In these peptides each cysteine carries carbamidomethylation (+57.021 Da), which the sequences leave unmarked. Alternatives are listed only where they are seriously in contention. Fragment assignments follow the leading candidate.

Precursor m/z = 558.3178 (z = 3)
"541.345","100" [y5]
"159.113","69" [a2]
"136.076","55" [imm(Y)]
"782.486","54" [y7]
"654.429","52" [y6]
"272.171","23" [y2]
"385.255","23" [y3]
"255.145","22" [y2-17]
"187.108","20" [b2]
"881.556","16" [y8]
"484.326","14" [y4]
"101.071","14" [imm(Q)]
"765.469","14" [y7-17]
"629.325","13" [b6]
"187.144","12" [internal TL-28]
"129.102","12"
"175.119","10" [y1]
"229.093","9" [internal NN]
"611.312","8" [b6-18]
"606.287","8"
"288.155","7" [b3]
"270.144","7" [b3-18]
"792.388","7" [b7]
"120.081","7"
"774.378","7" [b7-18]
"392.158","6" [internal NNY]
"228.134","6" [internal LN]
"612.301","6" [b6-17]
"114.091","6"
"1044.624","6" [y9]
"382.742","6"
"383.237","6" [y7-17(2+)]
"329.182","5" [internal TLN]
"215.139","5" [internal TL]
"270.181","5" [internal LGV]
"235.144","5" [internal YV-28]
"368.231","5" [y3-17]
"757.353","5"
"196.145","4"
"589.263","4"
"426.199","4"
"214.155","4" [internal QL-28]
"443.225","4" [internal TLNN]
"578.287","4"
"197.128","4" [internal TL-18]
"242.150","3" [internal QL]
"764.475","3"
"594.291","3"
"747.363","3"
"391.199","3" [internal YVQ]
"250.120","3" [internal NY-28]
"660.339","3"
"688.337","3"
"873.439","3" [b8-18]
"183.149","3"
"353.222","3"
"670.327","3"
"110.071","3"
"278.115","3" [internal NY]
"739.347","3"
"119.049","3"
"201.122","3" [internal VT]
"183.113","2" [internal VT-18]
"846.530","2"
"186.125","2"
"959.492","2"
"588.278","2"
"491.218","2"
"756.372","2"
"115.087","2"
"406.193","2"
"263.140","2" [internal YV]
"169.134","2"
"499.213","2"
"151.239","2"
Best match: SVTLNNYVQLGVLPR
Est. probability: 0.99
Next best: none close
Elemental formula: C75H125N21O22
Monoisotopic mass: 1671.9308 Da
Error: +0.5 ppm
Share of listed intensity explained: 85%
Backbone bonds with an ion: 11 of 14
Protein match: Chymotrypsin-like elastase family member 1 (Cela1, Q91X79)
Position in protein: 128-142

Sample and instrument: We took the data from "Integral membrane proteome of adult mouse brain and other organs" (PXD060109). Organism: Mus musculus. Recorded for this sample: genotype: wild type; material: spleen; extract: integral membrane fraction (carbonate-extracted); time: adult. The peptides come from proteins digested with trypsin.